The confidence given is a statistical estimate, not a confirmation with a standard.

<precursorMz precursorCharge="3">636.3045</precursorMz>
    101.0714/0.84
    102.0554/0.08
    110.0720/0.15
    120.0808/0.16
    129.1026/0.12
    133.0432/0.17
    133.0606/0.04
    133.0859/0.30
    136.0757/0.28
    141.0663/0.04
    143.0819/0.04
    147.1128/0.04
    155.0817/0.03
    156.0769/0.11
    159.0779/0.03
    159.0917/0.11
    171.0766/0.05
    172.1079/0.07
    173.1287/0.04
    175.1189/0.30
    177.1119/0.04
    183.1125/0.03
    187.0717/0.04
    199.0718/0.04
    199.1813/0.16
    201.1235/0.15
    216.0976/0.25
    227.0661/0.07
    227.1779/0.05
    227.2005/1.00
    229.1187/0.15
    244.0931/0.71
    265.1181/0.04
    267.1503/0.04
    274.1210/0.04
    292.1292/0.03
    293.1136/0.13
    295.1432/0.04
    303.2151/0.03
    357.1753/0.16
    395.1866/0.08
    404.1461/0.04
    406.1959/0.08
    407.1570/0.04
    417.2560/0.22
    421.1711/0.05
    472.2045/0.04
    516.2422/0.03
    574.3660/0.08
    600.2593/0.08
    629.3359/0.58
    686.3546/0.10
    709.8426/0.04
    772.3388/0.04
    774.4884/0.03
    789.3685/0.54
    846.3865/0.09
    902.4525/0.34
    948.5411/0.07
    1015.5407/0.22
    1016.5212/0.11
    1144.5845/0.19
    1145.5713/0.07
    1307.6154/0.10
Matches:
1. (cam)-ADLDQYELLC(cam)PDNKR [likely, 65%]
2. AD(cam)LDQYELLC(cam)PDNKR [long shot, 10%]
Localization is not certain.
Precursor neutral mass: 1905.892 Da
Interpreted peaks for the leading candidate: 101.0714 a1 | 102.0554 immonium E | 133.0432 immonium C(cam) | 136.0757 immonium Y | 175.1189 y1 | 199.1813 int. LL-CO | 201.1235 int. DL-CO | 216.0976 a2 | 227.1779 int. LL | 229.1187 int. DL | 244.0931 b2 | 265.1181 int. YE-CO | 274.1210 int. LC(cam) | 292.1292 int. QY | 293.1136 int. YE | 303.2151 y2 | 357.1753 b3 | 395.1866 y6++ | 406.1959 int. YEL | 407.1570 int. DQY | 417.2560 y3 | 421.1711 int. QYE | 472.2045 b4 | 600.2593 b5 | 629.3359 y5 | 709.8426 y11-NH3++ | 772.3388 y6-NH3 | 789.3685 y6 | 902.4525 y7 | 1015.5407 y8 | 1144.5845 y9

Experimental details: Taxon: Canis lupus familiaris. The peptides come from proteins digested with trypsin. MS used: Q Exactive.